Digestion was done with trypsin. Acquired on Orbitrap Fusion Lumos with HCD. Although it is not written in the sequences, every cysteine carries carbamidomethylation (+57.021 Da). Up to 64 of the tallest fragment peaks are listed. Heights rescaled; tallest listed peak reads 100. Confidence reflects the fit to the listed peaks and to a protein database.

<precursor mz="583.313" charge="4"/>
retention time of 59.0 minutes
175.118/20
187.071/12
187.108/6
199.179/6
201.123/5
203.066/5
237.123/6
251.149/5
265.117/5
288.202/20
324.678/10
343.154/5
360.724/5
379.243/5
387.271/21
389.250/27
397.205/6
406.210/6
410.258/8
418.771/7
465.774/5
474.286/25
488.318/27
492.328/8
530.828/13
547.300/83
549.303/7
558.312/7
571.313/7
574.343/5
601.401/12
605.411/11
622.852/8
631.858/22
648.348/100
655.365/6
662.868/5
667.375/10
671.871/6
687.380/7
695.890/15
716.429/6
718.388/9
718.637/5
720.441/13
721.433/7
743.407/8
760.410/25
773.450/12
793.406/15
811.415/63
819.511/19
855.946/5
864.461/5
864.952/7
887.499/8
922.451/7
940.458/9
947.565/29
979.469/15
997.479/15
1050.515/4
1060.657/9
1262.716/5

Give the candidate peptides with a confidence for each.
KLHIIDVQLSDAGEYTCVLR
Assignment confidence: 99%

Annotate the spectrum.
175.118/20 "y1"
187.071/12 "internal DA"
187.108/6 "unassigned"
199.179/6 "unassigned"
201.123/5 "internal LS"
203.066/5 "internal SD"
237.123/6 "internal YT-CO"
251.149/5 "internal LH"
265.117/5 "internal YT"
288.202/20 "y2"
324.678/10 "y5²⁺"
343.154/5 "unassigned"
360.724/5 "b6²⁺"
379.243/5 "b3"
387.271/21 "y3"
389.250/27 "unassigned"
397.205/6 "y6-H2O²⁺"
406.210/6 "y6²⁺"
410.258/8 "b7²⁺"
418.771/7 "unassigned"
465.774/5 "b8-NH3²⁺"
474.286/25 "b8²⁺"
488.318/27 "unassigned"
492.328/8 "b4"
530.828/13 "b9²⁺"
547.300/83 "y4"
549.303/7 "unassigned"
558.312/7 "unassigned"
571.313/7 "unassigned"
574.343/5 "b10²⁺"
601.401/12 "unassigned"
605.411/11 "b5"
622.852/8 "b11-H2O²⁺"
631.858/22 "b11²⁺"
648.348/100 "y5"
655.365/6 "unassigned"
662.868/5 "unassigned"
667.375/10 "b12²⁺"
671.871/6 "unassigned"
687.380/7 "b13-NH3²⁺"
695.890/15 "b13²⁺"
716.429/6 "unassigned"
718.388/9 "unassigned"
718.637/5 "unassigned"
720.441/13 "b6"
721.433/7 "unassigned"
743.407/8 "unassigned"
760.410/25 "b14²⁺"
773.450/12 "unassigned"
793.406/15 "y6-H2O"
811.415/63 "y6"
819.511/19 "b7"
855.946/5 "unassigned"
864.461/5 "unassigned"
864.952/7 "unassigned"
887.499/8 "unassigned"
922.451/7 "y7-H2O"
940.458/9 "y7"
947.565/29 "b8"
979.469/15 "y8-H2O"
997.479/15 "y8"
1050.515/4 "y9-H2O"
1060.657/9 "b9"
1262.716/5 "b11"